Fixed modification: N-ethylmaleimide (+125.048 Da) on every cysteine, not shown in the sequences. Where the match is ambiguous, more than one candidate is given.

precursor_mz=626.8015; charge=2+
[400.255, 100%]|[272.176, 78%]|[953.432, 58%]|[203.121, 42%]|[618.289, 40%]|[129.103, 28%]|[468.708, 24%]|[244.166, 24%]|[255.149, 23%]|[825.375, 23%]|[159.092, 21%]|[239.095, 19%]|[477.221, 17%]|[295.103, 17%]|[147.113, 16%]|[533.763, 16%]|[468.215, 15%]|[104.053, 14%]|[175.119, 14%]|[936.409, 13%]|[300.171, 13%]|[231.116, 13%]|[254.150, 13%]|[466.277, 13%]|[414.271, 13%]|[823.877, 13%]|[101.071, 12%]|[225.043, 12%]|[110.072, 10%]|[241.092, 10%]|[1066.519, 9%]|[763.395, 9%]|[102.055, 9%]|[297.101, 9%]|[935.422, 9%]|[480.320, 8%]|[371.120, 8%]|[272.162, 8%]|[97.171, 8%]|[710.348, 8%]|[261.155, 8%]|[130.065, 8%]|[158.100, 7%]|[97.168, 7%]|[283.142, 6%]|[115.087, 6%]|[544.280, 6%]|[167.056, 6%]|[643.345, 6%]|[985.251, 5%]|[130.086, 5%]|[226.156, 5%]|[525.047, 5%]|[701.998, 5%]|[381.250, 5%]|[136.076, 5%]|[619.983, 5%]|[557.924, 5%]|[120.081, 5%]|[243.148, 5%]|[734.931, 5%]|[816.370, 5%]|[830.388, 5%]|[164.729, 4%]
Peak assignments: 175.119 is y(1); 466.277 is y(3); 710.348 is y(5); 825.375 is y(6); 953.432 is y(7); 477.221 is y(7)++; 1066.519 is y(8); 533.763 is y(8)++; 300.171 is b(2); 935.422 is y(7)-H2O; 936.409 is y(7)-NH3; 468.215 is y(7)-H2O++; 468.708 is y(7)-NH3++; 272.176 is a(2); 618.289 is prec-NH3++; 101.071 is imm Q; 102.055 is imm E; 136.076 is imm Y; 159.092 is imm W
Best match: WIQDEDKYR
Est. probability: 99%
Close rivals: n/a
PTMs: none
Calculated mass: 1251.5884 Da
Explained intensity: 42%
Bonds covered: 6 of 8
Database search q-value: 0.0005
Measured neutral mass: 1251.588 Da
Stretches of unproven order: E5-D6, K7-Y8

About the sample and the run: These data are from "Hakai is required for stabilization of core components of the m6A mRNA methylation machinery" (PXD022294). In terms of species, the sample is from Drosophila melanogaster. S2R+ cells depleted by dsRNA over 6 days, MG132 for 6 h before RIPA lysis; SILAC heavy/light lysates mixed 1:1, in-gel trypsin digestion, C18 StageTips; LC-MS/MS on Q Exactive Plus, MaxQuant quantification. Conditions of this sample: strain: S2R+; material: cells; genotype: control knockdown (lacZ dsRNA). The peptides come from proteins digested with trypsin. Data were collected with HCD fragmentation on Q Exactive Plus.